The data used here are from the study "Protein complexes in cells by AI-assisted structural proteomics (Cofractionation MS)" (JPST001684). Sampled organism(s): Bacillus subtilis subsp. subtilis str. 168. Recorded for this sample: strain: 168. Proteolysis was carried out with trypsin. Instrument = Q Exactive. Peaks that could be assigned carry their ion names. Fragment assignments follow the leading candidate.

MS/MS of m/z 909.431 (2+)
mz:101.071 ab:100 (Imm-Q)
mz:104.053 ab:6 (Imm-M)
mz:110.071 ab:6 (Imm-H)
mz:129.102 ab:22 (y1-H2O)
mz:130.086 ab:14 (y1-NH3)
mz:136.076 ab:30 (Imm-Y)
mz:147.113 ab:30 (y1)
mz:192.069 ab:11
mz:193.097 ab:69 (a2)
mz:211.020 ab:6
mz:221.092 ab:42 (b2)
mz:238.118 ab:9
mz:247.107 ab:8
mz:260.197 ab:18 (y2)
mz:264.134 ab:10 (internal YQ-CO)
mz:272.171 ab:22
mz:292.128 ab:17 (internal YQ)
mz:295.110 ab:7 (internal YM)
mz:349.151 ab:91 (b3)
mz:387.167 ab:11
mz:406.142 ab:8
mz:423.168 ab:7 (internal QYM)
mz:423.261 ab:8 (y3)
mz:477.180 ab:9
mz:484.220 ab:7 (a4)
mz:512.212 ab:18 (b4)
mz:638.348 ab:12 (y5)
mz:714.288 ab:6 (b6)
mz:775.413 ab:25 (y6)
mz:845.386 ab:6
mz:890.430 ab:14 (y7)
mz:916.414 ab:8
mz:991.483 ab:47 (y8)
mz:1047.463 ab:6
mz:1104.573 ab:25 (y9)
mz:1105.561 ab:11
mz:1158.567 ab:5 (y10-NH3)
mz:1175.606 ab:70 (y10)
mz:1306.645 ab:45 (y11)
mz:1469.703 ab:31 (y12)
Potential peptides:
#1 GYQYMAITDHSQYLK, probability 99%
Modified residues: none; Formula: C82H120N20O25S; Share of listed intensity explained: 87%; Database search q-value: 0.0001